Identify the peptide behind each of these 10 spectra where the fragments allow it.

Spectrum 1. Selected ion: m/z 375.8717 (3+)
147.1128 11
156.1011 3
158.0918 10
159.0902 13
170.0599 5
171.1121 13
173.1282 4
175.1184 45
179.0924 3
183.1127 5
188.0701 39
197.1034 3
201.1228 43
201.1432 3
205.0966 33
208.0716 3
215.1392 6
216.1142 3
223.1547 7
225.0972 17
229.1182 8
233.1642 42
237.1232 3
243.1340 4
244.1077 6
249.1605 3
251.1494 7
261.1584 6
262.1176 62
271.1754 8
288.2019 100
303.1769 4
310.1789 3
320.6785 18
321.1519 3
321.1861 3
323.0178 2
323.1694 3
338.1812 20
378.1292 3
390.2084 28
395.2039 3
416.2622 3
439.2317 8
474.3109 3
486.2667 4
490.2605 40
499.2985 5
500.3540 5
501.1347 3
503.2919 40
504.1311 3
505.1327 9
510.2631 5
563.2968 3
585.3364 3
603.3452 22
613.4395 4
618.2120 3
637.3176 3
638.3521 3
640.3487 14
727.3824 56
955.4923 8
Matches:
  GLDISHISQR | near certain, 99%
Assigned peaks:
- y_1-NH3, 158.0918
- b_2, 171.1121
- y_1, 175.1184
- y_2, 303.1769
- y_5++, 320.6785
- int. ISH, 338.1812
- y_3, 390.2084
- y_4-NH3, 486.2667
- y_4, 503.2919
- y_5, 640.3487
- y_6, 727.3824
- y_8, 955.4923

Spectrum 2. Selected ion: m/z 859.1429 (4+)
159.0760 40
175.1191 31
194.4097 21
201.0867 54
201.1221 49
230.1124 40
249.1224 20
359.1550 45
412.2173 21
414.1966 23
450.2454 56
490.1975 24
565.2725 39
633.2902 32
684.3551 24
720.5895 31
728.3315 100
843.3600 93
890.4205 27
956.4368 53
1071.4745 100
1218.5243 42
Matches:
  SAAEMYGSVTEHPSPSPLLSSSFDLDYDFQR | very likely, 90%
Assigned peaks:
- b_2, 159.0760
- y_1, 175.1191
- int. AE, 201.0867
- int. VT, 201.1221
- b_3, 230.1124
- b_4, 359.1550
- y_3, 450.2454
- b_5, 490.1975
- y_4, 565.2725
- y_5, 728.3315
- y_6, 843.3600
- y_7, 956.4368
- y_8, 1071.4745
- y_9, 1218.5243

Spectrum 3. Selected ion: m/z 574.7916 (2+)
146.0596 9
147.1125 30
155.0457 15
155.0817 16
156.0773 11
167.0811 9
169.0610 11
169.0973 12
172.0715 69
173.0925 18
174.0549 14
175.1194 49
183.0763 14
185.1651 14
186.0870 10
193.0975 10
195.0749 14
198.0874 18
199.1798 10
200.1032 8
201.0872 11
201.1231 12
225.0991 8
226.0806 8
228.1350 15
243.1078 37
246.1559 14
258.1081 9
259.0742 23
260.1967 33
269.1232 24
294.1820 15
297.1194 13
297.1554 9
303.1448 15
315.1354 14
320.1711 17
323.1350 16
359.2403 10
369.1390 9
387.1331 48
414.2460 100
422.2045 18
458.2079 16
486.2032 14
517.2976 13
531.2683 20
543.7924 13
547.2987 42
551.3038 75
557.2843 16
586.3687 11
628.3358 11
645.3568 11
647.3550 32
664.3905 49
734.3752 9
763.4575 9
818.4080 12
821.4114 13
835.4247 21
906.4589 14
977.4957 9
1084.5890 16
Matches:
  EASQM[Oxidation]NLLAR | very likely, 90%
Assigned peaks:
- a_2, 173.0925
- y_1, 175.1194
- b_2-H2O, 183.0763
- b_2, 201.0872
- y_2, 246.1559
- y_3, 359.2403
- y_5, 586.3687

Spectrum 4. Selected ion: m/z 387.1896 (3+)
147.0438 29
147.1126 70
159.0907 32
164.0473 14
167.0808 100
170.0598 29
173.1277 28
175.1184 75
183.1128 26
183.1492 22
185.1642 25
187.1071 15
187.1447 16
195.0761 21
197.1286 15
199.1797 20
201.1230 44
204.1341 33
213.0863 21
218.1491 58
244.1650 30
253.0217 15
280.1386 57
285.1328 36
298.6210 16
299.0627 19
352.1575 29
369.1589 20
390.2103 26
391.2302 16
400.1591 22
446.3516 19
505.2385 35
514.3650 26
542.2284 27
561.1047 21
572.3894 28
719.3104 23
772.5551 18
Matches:
  AAHFDIDWGK | near certain, 99%
Assigned peaks:
- y_1, 147.1126
- immonium W, 159.0907
- y_2-NH3, 187.1071
- y_2, 204.1341
- b_3, 280.1386
- y_3, 390.2103
- int. HFD, 400.1591
- y_4, 505.2385
- b_5, 542.2284

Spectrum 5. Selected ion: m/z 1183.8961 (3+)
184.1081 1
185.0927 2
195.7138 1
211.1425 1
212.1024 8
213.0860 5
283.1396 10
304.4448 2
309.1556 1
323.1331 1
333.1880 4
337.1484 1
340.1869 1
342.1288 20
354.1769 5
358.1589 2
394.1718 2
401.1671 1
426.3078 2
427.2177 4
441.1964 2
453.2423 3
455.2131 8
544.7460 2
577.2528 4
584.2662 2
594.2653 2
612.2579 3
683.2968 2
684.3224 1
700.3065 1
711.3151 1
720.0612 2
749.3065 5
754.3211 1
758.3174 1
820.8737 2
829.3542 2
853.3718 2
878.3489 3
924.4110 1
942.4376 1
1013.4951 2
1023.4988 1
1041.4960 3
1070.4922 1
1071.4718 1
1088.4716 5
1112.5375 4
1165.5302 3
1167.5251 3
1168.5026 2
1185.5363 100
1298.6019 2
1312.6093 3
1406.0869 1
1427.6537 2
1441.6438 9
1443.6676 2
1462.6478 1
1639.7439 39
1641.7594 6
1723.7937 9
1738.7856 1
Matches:
  DRWPEVSPEDTQSLSLSEESPSKETSLDVSSK | toss-up, 60%
Assigned peaks:
- int. SP, 185.0927
- int. PED, 342.1288
- int. ESPS, 401.1671
- b_3-NH3, 441.1964
- b_5, 684.3224
- b_14++, 820.8737
- b_7-NH3, 853.3718
- b_21++, 1185.5363
- y_30++, 1639.7439

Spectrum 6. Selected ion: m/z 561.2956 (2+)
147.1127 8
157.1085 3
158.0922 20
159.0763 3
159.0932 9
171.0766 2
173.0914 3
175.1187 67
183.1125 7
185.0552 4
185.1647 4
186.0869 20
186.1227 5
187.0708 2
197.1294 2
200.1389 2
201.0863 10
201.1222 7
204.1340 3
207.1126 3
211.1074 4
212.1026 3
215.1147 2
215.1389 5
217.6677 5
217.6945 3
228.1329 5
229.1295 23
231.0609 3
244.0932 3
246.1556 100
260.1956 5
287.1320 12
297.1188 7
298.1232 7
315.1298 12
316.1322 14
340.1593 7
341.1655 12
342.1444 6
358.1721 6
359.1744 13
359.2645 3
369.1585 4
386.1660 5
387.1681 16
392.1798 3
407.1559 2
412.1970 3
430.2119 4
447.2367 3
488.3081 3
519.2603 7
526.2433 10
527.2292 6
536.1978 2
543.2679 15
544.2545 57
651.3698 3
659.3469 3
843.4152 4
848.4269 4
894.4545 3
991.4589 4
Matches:
  LNNEYEVIK | very likely, 90%
Assigned peaks:
- y_1, 147.1127
- a_2, 200.1389
- b_2-NH3, 211.1074
- b_2, 228.1329
- y_2, 260.1956
- y_3, 359.2645
- y_4, 488.3081
- y_5, 651.3698
- y_7, 894.4545

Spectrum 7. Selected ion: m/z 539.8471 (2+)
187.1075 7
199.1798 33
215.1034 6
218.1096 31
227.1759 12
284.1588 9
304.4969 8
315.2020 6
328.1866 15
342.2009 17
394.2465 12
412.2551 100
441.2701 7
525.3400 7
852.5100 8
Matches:
  ILKIHRNGK | toss-up, 60%
Assigned peaks:
- y_2-NH3, 187.1075
- a_2, 199.1798
- b_2, 227.1759
- y_7, 852.5100

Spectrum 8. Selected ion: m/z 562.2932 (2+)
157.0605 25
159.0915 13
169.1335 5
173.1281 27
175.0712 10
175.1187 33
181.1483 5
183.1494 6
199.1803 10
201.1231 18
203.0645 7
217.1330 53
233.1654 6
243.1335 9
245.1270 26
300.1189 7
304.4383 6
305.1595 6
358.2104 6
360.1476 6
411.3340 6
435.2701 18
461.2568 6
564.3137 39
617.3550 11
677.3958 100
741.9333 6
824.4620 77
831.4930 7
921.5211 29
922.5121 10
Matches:
  SDPFLEIFR | near certain, 99%
Assigned peaks:
- a_2, 175.0712
- y_1, 175.1187
- b_2, 203.0645
- int. PF-CO, 217.1330
- int. LE, 243.1335
- int. PF, 245.1270
- b_3, 300.1189
- y_2-NH3, 305.1595
- int. PFL, 358.2104
- y_3, 435.2701
- y_7++, 461.2568
- y_4, 564.3137
- y_5, 677.3958
- y_6, 824.4620
- y_7, 921.5211

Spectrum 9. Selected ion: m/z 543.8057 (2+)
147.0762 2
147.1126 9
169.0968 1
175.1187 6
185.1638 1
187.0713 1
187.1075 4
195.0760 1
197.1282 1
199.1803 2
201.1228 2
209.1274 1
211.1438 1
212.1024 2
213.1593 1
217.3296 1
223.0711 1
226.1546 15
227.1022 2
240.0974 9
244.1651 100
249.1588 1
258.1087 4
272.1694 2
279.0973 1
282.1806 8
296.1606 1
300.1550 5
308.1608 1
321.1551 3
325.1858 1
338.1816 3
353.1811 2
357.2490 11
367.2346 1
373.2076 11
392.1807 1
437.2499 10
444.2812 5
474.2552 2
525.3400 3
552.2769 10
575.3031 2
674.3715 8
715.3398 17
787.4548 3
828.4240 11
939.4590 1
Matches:
  ADLIVTTPEK | very likely, 85%
Assigned peaks:
- y_1, 147.1126
- b_2, 187.0713
- b_3, 300.1550
- y_3, 373.2076
- y_4, 474.2552
- y_5, 575.3031
- y_6, 674.3715
- y_7, 787.4548

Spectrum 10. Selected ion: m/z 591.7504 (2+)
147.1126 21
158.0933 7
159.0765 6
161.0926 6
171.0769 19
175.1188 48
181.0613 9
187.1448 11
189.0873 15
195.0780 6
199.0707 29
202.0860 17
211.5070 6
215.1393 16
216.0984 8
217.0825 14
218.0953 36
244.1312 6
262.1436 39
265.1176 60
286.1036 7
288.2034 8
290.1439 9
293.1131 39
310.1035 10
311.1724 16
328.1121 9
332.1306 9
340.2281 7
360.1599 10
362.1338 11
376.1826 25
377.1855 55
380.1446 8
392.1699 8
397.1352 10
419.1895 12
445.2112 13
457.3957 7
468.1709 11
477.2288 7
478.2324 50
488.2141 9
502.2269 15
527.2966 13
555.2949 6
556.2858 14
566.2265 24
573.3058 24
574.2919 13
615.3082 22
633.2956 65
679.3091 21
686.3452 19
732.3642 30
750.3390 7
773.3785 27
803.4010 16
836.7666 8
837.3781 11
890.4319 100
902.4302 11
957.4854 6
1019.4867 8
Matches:
  ESESALM[Oxidation]EDR | near certain, 99%
Assigned peaks:
- y_1-NH3, 158.0933
- y_1, 175.1188
- a_2, 189.0873
- b_2-H2O, 199.0707
- b_2, 217.0825
- y_2, 290.1439
- b_3-H2O, 328.1121
- y_3, 419.1895
- y_4-CH4SO, 502.2269
- y_4, 566.2265
- y_5-CH4SO, 615.3082
- y_5, 679.3091
- y_6-CH4SO, 686.3452
- y_6, 750.3390
- y_7-CH4SO, 773.3785
- y_7, 837.3781

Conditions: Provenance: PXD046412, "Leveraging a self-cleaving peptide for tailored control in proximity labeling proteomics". Organism(s): Homo sapiens. Digest: trypsin. MS used: Q Exactive HF. The peak lists were processed by MaxQuant, which moves fragments of known charge to their 1+ m/z.